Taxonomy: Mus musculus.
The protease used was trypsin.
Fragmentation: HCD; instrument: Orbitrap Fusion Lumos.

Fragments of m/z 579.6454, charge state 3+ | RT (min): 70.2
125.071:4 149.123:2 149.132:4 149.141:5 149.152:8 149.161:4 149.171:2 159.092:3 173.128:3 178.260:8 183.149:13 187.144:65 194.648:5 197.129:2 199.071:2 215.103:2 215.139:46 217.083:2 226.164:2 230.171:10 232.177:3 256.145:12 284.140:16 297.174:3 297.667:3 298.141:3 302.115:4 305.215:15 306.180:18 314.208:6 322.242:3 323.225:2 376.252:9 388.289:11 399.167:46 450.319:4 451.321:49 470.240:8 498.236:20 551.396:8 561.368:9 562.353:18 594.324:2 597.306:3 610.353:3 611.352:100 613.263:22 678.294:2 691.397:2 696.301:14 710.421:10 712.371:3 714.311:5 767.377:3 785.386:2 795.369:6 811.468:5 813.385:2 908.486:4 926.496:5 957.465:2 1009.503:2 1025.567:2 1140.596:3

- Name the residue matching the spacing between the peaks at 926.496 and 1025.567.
  Spacing 99.071 -> valine (V), residue mass 99.068.

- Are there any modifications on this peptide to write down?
  Yes. The peptide carries the following: carbamidomethylation on C11 and a TMTpro tag on K12.

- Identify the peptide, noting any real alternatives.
  TIVPWDVDTVC[Carbamidomethyl]K[TMTpro]
Chance of being right: 99%
Next best: -

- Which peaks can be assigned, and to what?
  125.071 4 ?
149.123 2 ?
149.132 4 ?
149.141 5 ?
149.152 8 ?
149.161 4 ?
149.171 2 ?
159.092 3 imm W
173.128 3 ?
178.260 8 ?
183.149 13 ?
187.144 65 a2+
194.648 5 ?
197.129 2 b2-H2O+
199.071 2 internal DT-H2O
215.103 2 internal DV
215.139 46 b2+
217.083 2 internal DT
226.164 2 y1++
230.171 10 ?
232.177 3 ?
256.145 12 internal PW-CO
284.140 16 internal PW
297.174 3 ?
297.667 3 y2-NH3++
298.141 3 ?
302.115 4 internal WD
305.215 15 cleaved tag
306.180 18 y2++
314.208 6 b3+
322.242 3 ?
323.225 2 ?
376.252 9 ?
388.289 11 ?
399.167 46 internal PWD
450.319 4 ?
451.321 49 y1+
470.240 8 ?
498.236 20 internal VPWD
551.396 8 ?
561.368 9 ?
562.353 18 ?
594.324 2 y2-NH3+
597.306 3 ?
610.353 3 ?
611.352 100 y2+
613.263 22 internal PWDVD
678.294 2 ?
691.397 2 ?
696.301 14 ?
710.421 10 y3+
712.371 3 b6+
714.311 5 internal PWDVDT
767.377 3 ?
785.386 2 ?
795.369 6 ?
811.468 5 y4+
813.385 2 ?
908.486 4 y5-H2O+
926.496 5 y5+
957.465 2 ?
1009.503 2 b9-H2O+
1025.567 2 y6+
1140.596 3 y7+

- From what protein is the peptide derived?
  2-oxoisovalerate dehydrogenase subunit beta, mitochondrial (Bckdhb, Q6P3A8), residues 304 to 315.